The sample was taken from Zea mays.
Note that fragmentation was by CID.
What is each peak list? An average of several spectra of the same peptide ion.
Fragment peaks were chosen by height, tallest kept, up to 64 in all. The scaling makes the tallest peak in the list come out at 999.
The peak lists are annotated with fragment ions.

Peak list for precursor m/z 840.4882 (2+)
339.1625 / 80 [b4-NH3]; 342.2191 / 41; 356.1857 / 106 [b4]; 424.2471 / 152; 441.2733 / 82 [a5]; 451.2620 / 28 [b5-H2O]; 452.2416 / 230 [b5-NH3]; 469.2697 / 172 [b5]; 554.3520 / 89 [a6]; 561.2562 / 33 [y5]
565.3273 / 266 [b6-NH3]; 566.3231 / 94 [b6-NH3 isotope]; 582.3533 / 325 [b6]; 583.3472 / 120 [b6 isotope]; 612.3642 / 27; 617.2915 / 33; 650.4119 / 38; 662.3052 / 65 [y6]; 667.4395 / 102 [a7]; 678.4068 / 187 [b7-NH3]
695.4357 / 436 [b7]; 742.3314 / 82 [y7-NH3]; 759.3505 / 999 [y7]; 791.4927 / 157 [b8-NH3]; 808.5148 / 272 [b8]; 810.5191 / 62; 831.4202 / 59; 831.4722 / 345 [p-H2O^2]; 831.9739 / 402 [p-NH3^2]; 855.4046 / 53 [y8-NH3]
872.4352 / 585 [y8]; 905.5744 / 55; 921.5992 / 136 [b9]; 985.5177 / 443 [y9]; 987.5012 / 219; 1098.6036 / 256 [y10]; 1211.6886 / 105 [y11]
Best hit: QLGGLLILLPTNQGDK, probability 0.99
Mods: none | Chemical formula: C75H130N20O23 | Intensity explained: 90%